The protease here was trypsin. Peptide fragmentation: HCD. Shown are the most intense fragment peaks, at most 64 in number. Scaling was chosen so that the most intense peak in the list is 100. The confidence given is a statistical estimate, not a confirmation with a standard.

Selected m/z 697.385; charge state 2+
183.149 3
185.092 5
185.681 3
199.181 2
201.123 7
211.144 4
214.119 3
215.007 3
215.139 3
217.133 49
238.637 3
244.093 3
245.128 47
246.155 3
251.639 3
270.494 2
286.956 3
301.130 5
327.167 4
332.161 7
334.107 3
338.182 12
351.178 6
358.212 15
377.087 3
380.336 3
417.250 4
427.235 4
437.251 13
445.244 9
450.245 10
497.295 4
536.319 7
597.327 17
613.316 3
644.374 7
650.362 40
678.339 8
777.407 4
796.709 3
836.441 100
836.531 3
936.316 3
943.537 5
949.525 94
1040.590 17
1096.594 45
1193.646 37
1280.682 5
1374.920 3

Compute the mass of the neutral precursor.
The value is 1392.755 Da, the product of (m/z − 1.00728) and 2.

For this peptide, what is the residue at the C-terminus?
Arginine, written R.

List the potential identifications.
ISPFLWNVVYR (99%)

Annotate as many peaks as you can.
185.09  int. SP
201.12  b2
214.12  int. NV
217.13  int. PF-CO
245.13  int. PF
301.13  int. WN
332.16  int. SPF
338.18  y2
358.21  int. PFL
417.25  a4
427.24  b4-H2O
437.25  y3
445.24  b4
536.32  y4
597.33  y9++
650.36  y5
836.44  y6
949.53  y7
1096.59  y8
1193.65  y9
1280.68  y10
Another precursor seems to contribute: HNVVPMVEEMADM[Oxidation]AFQAR (3+), giving y2 246.16, b3 351.18, b4 450.25, b6 678.34, b7 777.41